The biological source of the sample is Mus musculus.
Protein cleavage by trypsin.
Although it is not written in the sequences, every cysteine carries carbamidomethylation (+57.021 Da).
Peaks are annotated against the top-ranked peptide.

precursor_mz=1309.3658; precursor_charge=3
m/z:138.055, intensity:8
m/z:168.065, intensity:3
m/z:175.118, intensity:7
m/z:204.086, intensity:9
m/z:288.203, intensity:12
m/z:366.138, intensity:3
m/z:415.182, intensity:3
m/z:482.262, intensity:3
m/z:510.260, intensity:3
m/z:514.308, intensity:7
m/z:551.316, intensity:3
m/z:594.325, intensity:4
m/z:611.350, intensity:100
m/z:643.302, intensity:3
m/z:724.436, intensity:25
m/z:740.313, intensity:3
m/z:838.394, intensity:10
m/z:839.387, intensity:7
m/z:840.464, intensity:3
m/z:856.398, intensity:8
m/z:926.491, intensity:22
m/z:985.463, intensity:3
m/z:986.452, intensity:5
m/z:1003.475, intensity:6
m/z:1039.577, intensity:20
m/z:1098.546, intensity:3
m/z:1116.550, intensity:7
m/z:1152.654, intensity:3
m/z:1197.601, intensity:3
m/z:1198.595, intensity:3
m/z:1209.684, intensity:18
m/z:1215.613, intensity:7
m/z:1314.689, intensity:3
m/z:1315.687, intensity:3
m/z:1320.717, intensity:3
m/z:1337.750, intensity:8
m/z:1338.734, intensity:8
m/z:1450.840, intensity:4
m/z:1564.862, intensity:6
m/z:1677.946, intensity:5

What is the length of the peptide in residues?
Residue count: 36.

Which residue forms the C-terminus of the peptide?
R, arginine.

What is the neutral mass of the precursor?
Neutral mass: 3925.076 Da; formula: (m/z − 1.00728) × 3.

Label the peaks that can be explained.
175.118: y1+
288.203: y2+
415.182: b4+
510.260: b5-H2O+
514.308: y4+
594.325: y5-NH3+
611.350: y5+
643.302: b6+
724.436: y6+
740.313: b7-NH3+
838.394: b8-H2O+
839.387: b8-NH3+
856.398: b8+
926.491: y8+
985.463: b9-H2O+
986.452: b9-NH3+
1003.475: b9+
1039.577: y9+
1098.546: b10-H2O+
1116.550: b10+
1152.654: y10+
1197.601: b11-H2O+
1198.595: b11-NH3+
1209.684: y11+
1215.613: b11+
1314.689: b12+
1315.687: b12+ isotope
1320.717: y12-NH3+
1337.750: y12+
1450.840: y13+
1564.862: y14+
1677.946: y15+

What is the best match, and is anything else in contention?
ELDGIDNVFLVVLNFGESSTVLNLQGIISDLPPELR
Conf.: 99%

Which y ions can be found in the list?
y1, y2, y4, y5, y6, y8, y9, y10, y11, y12, y13, y14 and y15.

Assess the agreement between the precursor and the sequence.
The computed m/z is 1309.3648; the error is therefore +0.8 ppm.